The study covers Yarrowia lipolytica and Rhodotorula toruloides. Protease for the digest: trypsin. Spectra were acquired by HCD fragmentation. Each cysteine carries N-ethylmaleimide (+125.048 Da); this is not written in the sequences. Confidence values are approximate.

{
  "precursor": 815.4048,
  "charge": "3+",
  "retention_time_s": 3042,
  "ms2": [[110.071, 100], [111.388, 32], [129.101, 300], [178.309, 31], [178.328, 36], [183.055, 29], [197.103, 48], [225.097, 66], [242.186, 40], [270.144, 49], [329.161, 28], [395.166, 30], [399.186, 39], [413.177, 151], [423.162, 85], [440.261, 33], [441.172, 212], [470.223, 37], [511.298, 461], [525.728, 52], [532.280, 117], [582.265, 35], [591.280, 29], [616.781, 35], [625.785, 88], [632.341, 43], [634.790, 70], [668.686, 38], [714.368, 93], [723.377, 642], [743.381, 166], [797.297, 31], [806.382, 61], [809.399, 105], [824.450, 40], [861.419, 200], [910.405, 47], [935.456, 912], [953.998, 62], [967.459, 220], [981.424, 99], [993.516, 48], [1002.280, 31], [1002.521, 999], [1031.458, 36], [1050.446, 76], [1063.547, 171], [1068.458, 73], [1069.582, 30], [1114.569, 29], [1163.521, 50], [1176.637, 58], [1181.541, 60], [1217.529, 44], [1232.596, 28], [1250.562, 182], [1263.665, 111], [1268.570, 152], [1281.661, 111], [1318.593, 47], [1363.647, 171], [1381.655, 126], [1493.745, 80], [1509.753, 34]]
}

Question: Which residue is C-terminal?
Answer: Residue: arginine (R).

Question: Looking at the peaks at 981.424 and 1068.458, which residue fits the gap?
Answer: It works out to 87.034, which fits serine (S) (residue mass 87.032).

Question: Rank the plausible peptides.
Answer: SESHPSGDLASLSIKPDPDAPAPR (almost certain)

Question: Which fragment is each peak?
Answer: 440.261 (y4), 511.298 (y5), 723.377 (y7), 935.456 (y9), 1063.547 (y10), 532.280 (y10^2+), 1176.637 (y11), 1263.665 (y12), 632.341 (y12^2+), 824.450 (y16^2+), 953.998 (y19^2+), 1002.521 (y20^2+), 714.368 (y21^3+), 1114.569 (y22^2+), 743.381 (y22^3+), 441.172 (b4), 797.297 (b8), 981.424 (b10), 1068.458 (b11), 1181.541 (b12), 591.280 (b12^2+), 1268.570 (b13), 634.790 (b13^2+), 1381.655 (b14), 1509.753 (b15), 861.419 (b17^2+), 967.459 (b19^2+), 993.516 (y20-H2O^2+), 423.162 (b4-H2O), 1050.446 (b11-H2O), 525.728 (b11-H2O^2+), 1163.521 (b12-H2O), 582.265 (b12-H2O^2+), 1250.562 (b13-H2O), 625.785 (b13-H2O^2+), 1363.647 (b14-H2O), 413.177 (a4), 809.399 (prec-H2O^3+), 197.103 (internal-SH-CO), 225.097 (internal-SH), 242.186 (internal-IK), 470.223 (internal-PSGDL), 110.071 (immonium H)